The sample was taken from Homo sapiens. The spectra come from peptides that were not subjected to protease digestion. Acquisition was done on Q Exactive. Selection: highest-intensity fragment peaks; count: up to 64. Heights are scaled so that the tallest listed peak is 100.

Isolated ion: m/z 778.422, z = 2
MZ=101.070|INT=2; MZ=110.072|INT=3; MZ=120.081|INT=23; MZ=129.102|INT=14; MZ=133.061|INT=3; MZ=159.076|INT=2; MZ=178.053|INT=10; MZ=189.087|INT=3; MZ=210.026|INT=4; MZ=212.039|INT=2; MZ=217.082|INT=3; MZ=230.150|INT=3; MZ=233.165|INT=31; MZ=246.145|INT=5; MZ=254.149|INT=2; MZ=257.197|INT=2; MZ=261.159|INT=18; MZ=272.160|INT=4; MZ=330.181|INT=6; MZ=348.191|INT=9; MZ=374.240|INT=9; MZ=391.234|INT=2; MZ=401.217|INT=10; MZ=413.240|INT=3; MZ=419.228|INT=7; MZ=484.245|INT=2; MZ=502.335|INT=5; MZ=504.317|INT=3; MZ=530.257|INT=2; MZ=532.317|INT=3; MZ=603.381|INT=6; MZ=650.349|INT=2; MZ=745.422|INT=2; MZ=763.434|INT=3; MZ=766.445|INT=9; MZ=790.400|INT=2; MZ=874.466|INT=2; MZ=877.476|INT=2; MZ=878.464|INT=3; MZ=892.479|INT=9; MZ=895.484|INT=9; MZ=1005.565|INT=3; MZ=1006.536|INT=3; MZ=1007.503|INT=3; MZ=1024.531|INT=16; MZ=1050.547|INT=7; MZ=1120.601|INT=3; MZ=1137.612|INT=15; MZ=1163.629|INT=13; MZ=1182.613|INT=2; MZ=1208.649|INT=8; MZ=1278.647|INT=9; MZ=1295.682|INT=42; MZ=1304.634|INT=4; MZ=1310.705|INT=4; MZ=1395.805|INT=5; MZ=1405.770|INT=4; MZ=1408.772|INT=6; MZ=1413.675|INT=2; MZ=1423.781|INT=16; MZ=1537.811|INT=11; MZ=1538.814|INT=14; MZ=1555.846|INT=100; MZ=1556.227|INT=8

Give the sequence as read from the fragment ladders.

With m/z 778.422 and charge 2+, the precursor has a neutral mass of 1554.829 Da.

The y series is read from the C-terminus and starts from water plus a proton (19.018):
y1 133.061: +114.043 = N
y2 246.145: +113.084 = L/I
y3 374.240: +128.095 = K
y4 502.335: +128.095 = K
y5 603.381: +101.046 = T
y6 766.445: +163.064 = Y
y7 895.484: +129.039 = E
y8 1024.531: +129.047 = E
y9 1137.612: +113.081 = L/I
y10 1208.649: +71.037 = A
y11 1295.682: +87.033 = S
y12 1408.772: +113.090 = L/I
What remains between the final y ion and the whole peptide (MH+)? 147.06 = F

Take a proton (1.007) as the start and read the b series from the N-terminus:
b2 261.159: +260.152 = a mass that would fit F + L/I
b3 348.191: +87.032 = S
b4 419.228: +71.037 = A
b5 532.317: +113.089 = L/I
b7 790.400: +258.083 = a gap consistent with E + E
b? 1182.613: +392.213 = unidentified residues
b? 1310.705: +128.092 = K
b? 1423.781: +113.076 = L/I
Beyond the last b ion, up to the whole peptide (MH+, less water): 114.05 = N

The matched peptide is FLSALEEYTKKLN, calculated mass 1554.829 Da. The steps do not tell L from I, so the letters chosen there are not shown by the ladders.

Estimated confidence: 0.99
Ions assigned: 120.081 [imm(F)]; 133.061 [y1]; 159.076 [internal SA]; 230.150 [internal TK]; 233.165 [a2]; 246.145 [y2]; 254.149 [internal LSA-H2O]; 257.197 [internal KK]; 261.159 [b2]; 272.160 [internal LSA]; 330.181 [b3-H2O]; 348.191 [b3]; 374.240 [y3]; 391.234 [a4]; 401.217 [b4-H2O]; 419.228 [b4]; 502.335 [y4]; 504.317 [a5]; 532.317 [b5]; 603.381 [y5]; 766.445 [y6]; 790.400 [b7]; 877.476 [y7-H2O]; 878.464 [y7-NH3]; 895.484 [y7]; 1007.503 [y8-NH3]; 1024.531 [y8]; 1137.612 [y9]; 1182.613 [b10]; 1208.649 [y10]; 1278.647 [y11-NH3]; 1295.682 [y11]; 1310.705 [b11]; 1405.770 [b12-H2O]; 1408.772 [y12]; 1423.781 [b12]